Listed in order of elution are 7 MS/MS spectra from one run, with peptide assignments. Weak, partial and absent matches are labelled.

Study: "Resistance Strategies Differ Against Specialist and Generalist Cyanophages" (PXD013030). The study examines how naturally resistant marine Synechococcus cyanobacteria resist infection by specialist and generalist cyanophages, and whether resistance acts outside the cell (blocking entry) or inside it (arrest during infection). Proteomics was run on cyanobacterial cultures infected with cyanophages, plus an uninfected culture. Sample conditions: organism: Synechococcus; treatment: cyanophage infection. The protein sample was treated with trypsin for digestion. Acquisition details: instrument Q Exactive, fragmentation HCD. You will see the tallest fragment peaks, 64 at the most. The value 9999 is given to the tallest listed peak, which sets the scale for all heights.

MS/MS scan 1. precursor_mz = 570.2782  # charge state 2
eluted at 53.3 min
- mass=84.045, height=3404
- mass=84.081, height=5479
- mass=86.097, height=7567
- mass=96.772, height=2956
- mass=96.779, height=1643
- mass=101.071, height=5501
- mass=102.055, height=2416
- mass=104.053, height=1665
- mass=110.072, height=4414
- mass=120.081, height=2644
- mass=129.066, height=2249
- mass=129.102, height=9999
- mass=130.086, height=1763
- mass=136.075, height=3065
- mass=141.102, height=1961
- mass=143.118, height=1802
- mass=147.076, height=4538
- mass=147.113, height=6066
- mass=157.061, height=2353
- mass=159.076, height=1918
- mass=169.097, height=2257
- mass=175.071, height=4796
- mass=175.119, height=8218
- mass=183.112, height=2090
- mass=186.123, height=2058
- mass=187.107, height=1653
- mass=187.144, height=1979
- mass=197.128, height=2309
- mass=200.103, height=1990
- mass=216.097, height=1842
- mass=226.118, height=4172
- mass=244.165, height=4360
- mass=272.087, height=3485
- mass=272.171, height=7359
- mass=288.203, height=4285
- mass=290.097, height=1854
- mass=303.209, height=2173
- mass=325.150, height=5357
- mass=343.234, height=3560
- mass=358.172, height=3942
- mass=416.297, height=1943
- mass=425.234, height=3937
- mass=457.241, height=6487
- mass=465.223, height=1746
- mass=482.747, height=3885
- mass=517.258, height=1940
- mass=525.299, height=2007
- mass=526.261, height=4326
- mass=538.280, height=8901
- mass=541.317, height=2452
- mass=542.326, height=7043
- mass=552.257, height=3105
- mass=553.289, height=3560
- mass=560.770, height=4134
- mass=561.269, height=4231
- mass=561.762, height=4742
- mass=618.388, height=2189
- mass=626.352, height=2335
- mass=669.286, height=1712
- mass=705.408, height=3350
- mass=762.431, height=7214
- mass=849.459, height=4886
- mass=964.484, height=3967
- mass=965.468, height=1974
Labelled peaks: 175.119 y1 +R; 416.297 y3 +LK; 705.408 y6 +SAM; 762.431 y7 +G; 849.459 y8 +S; 425.234 y8++; 964.484 y9 +D; 482.747 y9++; 526.261 y10++ +S; 175.071 b2 +SS; 290.097 b3 +D; 517.258 y10-H2O++; 157.061 b2-H2O; 272.087 b3-H2O; 147.076 a2; 560.770 parent-H2O++; 561.269 parent-NH3++; 216.097 int. GSA; 84.081 Imm-K-NH3; 86.097 Imm-L/I; 104.053 Imm-M
Best hit: SSDSGSAMLKR isolated at M+1, probability 0.99
Molecular formula: C44H79N15O18S
Backbone bonds with an ion: 7 of 10
Precursor neutral mass: 1138.542 Da (M+1 peak)

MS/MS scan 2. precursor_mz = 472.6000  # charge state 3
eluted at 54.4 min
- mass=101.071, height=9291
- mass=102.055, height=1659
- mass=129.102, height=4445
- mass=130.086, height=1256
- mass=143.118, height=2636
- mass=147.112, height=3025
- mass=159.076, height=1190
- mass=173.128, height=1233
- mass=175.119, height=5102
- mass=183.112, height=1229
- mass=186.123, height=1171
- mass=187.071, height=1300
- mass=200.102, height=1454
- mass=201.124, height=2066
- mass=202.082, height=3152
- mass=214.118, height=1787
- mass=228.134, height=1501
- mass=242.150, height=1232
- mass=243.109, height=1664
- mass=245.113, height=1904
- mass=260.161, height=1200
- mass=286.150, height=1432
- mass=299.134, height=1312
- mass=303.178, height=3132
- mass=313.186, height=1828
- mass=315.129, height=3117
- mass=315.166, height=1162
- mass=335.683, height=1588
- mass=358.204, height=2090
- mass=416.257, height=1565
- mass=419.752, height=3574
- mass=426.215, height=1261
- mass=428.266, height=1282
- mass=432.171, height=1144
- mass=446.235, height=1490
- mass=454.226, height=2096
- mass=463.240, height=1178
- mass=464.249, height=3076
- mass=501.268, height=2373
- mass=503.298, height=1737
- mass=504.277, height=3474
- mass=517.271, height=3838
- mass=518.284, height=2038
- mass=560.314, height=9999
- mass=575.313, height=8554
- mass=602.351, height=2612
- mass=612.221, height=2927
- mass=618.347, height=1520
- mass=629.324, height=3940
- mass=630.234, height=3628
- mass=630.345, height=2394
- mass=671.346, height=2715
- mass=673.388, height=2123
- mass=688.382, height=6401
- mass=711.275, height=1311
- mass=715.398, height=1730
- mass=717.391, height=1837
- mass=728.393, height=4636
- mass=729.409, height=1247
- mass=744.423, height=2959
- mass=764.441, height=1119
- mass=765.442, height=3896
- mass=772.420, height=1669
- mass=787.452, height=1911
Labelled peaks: 147.112 y1 +K; 504.277 y4 +GK[Carbamidomethyl]D; 575.313 y5 +A; 186.123 b2 +KG; 501.268 b5 +DTV; 629.324 b6 +Q; 315.166 b6++; 728.393 b7 +V; 129.102 y1-H2O; 130.086 y1-NH3; 245.113 y2-NH3; 242.150 int. IAG; 101.071 Imm-Q
Best hit: KGDTVQVIAGK[Carbamidomethyl]DK, probability 0.60 / KGDTVQVIAGKD[Carbamidomethyl]K, probability 0.15 / something unlisted, probability 0.25
The fragments leave the site open.
Precursor neutral mass: 1414.778 Da

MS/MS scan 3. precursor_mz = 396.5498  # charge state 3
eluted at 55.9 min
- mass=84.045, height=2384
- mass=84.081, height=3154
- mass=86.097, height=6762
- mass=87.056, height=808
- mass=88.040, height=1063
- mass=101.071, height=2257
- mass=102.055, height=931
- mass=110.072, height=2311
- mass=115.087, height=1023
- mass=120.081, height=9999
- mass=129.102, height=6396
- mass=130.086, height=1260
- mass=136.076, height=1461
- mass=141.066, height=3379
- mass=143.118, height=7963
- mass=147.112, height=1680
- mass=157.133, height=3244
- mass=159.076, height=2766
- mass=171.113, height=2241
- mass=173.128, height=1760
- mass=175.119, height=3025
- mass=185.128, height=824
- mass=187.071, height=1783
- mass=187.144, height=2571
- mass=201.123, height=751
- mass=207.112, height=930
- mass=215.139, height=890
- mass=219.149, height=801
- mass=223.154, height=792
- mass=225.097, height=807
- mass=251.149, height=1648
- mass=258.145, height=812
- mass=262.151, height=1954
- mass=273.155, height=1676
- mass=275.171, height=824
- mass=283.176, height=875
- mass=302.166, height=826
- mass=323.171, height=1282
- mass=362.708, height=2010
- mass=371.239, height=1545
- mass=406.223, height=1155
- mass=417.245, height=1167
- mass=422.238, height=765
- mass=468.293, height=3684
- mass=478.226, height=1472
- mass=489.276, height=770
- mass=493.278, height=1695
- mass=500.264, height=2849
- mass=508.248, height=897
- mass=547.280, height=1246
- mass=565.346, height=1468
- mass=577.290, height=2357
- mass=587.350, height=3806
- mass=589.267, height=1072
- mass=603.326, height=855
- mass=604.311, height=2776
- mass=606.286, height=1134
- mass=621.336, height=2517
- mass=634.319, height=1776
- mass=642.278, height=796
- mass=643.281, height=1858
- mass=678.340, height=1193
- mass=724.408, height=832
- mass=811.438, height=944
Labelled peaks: 175.119 y1 +R; 371.239 y3 +PV; 468.293 y4 +P; 565.346 y5 +P; 283.176 y5++; 251.149 b2 +HL; 508.248 b4 +EQ; 223.154 a2; 84.045 Imm-E-H2O; 86.097 Imm-L/I; 87.056 Imm-N; 101.071 Imm-Q; 102.055 Imm-E; 110.072 Imm-H
Best hit: HLEQNPPPVR isolated at M+1, probability 0.90
Molecular formula: C52H83N17O15
Backbone bonds with an ion: 6 of 9
Precursor neutral mass: 1186.628 Da (M+1 peak)

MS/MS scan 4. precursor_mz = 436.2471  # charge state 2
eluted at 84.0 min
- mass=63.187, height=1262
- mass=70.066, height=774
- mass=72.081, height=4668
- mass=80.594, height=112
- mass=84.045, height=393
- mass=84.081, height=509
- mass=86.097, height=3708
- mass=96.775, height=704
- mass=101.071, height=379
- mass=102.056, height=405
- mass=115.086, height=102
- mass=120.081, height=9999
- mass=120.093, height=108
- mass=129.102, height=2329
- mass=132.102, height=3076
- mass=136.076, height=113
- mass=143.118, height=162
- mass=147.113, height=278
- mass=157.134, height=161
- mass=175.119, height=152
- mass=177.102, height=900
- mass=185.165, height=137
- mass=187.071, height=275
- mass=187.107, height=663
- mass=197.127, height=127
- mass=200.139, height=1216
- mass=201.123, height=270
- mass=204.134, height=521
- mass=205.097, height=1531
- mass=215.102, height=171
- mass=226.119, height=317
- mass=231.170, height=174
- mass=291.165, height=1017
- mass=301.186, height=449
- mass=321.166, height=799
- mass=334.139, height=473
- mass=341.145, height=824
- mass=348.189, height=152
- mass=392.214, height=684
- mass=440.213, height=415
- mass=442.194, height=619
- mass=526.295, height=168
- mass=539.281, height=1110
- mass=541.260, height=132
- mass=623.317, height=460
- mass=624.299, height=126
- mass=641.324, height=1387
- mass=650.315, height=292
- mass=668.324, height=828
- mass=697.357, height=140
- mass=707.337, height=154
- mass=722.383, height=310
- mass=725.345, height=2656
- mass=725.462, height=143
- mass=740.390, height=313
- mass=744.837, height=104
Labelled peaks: 132.102 y1 +L; 231.170 y2 +V; 200.139 b2 +AK; 301.186 b3 +T; 526.295 b5 +PQ; 641.324 b6 +D; 321.166 b6++; 740.390 b7 +V; 392.214 y7-NH3++; 623.317 b6-H2O; 624.299 b6-NH3; 722.383 b7-H2O; 341.145 int. PQD; 440.213 int. PQDV; 442.194 int. TPQD; 70.066 Imm-P; 72.081 Imm-V; 84.045 Imm-Q-NH3; 84.081 Imm-K-NH3; 86.097 Imm-L/I; 101.071 Imm-Q
Best hit: AKTPQDVL, probability 0.95
Molecular formula: C38H66N10O13
Backbone bonds with an ion: 5 of 7
Precursor neutral mass: 870.480 Da

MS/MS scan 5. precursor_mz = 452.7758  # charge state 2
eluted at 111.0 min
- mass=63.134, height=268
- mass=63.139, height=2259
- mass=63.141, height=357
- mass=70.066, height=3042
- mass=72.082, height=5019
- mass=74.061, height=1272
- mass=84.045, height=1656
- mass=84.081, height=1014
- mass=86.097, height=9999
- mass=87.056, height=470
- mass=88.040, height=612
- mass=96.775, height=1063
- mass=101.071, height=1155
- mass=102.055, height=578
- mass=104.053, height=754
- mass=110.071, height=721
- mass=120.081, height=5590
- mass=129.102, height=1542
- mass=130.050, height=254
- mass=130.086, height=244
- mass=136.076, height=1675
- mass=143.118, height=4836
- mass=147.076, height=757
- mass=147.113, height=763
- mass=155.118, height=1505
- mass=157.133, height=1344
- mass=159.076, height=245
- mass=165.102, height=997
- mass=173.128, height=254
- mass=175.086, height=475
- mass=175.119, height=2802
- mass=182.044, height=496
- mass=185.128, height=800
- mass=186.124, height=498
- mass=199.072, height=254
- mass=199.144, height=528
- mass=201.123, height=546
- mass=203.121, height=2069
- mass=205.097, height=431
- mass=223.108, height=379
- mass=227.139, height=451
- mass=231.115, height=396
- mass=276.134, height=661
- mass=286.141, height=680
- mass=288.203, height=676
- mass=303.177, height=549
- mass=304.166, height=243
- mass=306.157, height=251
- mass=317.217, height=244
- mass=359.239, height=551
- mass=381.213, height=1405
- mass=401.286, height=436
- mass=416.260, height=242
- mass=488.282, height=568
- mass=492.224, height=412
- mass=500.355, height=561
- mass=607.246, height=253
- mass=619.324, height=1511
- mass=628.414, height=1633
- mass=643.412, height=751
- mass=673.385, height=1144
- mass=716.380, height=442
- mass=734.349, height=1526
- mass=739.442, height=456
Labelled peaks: 175.119 y1 +R; 288.203 y2 +I; 401.286 y3 +L; 500.355 y4 +V; 628.414 y5 +Q; 276.134 b2 +FQ; 739.442 y6-NH3; 72.082 Imm-V; 84.045 Imm-Q-NH3; 86.097 Imm-L/I; 101.071 Imm-Q; 120.081 Imm-F
Best hit: FQQVLIR isolated at M+1, probability 0.65 / something unlisted, probability 0.35
Precursor neutral mass: 903.537 Da (M+1 peak)

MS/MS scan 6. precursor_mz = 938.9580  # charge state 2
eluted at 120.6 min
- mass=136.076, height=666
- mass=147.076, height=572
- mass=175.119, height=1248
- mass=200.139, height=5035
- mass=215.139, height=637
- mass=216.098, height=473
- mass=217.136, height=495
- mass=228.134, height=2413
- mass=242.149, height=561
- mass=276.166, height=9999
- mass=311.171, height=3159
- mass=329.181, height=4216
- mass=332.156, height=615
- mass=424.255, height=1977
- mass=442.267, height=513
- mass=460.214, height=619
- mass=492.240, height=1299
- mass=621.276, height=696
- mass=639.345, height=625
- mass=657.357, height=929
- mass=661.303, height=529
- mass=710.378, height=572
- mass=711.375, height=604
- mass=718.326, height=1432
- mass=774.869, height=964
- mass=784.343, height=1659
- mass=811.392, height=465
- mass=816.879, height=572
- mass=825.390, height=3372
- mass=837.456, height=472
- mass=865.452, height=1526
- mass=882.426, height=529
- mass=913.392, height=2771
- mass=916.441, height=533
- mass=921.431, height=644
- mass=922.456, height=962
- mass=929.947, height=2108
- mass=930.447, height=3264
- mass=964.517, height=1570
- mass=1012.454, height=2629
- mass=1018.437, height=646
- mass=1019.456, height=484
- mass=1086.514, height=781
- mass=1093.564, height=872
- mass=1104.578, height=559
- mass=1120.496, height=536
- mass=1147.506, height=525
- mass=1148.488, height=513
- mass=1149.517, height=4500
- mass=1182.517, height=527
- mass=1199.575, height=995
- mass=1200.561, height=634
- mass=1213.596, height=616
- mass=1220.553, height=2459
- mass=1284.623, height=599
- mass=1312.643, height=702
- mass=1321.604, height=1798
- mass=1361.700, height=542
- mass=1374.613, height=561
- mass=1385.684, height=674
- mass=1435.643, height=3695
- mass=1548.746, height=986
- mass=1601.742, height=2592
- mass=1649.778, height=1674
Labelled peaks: 175.119 y1 +R; 276.166 y2 +T; 492.240 y4 +TD; 784.343 y6 +YE; 913.392 y7 +E; 1012.454 y8 +V; 1149.517 y9 +H; 1220.553 y10 +A; 1321.604 y11 +T; 661.303 y11++; 1435.643 y12 +N; 718.326 y12++; 774.869 y13++ +I; 1649.778 y14 +T; 825.390 y14++; 228.134 b2 +[Carbamidomethyl]-GI; 329.181 b3 +T; 442.267 b4 +I; 657.357 b6 +NT; 865.452 b8 +AH; 964.517 b9 +V; 1093.564 b10 +E; 1601.742 b14; 816.879 y14-NH3++; 311.171 b3-H2O; 424.255 b4-H2O; 639.345 b6-H2O; 710.378 b7-H2O; 200.139 a2; 837.456 a8; 929.947 parent-H2O++; 930.447 parent-NH3++; 215.139 int. IT; 216.098 int. NT; 136.076 Imm-Y
Best hit: [Carbamidomethyl]-GITINTAHVEYETDTR, probability 0.60 / something unlisted, probability 0.40
Precursor neutral mass: 1875.901 Da

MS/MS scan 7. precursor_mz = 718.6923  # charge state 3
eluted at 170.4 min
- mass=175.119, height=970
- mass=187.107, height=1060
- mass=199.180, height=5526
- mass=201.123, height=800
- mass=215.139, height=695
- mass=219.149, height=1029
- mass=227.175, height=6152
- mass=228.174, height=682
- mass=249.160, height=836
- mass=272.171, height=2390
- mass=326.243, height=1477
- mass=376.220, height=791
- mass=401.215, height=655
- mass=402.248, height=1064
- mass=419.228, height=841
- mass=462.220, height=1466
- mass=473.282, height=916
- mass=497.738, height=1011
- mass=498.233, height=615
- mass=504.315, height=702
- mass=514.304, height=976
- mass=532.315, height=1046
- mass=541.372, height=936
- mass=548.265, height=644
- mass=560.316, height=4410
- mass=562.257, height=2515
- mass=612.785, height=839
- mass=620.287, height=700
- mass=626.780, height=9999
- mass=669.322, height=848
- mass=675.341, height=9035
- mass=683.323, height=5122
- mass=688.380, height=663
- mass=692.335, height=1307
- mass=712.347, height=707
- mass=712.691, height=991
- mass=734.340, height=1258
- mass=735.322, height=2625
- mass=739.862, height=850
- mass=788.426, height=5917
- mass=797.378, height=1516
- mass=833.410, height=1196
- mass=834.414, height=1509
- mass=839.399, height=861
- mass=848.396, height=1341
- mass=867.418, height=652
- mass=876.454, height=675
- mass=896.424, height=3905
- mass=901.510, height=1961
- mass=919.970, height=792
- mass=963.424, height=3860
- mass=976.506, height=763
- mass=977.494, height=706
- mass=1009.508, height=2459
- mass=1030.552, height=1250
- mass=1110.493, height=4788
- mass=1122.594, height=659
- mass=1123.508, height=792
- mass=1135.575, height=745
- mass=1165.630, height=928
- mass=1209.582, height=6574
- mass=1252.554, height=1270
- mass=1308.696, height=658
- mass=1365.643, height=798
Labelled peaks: 175.119 y1 +R; 402.248 y3 +IN; 473.282 y4 +A; 560.316 y5 +S; 675.341 y6 +D; 788.426 y7 +L; 901.510 y8 +L; 1030.552 y9 +E; 876.454 y15++; 919.970 y16++ +S; 462.220 b9++; 497.738 b10++ +A; 1123.508 b11 +E; 562.257 b11++; 1252.554 b12 +E; 626.780 b12++; 1365.643 b13 +L; 683.323 b13++; 739.862 b14++ +L; 797.378 b15++ +D; 712.347 parent-H2O+++; 199.180 int. LL-CO; 227.175 int. LL
Best hit: AGADSHRIDAEELLDSAINR isolated at M+1, probability 0.99
Molecular formula: C88H145N29O34
Backbone bonds with an ion: 12 of 19
Precursor neutral mass: 2153.055 Da (M+1 peak)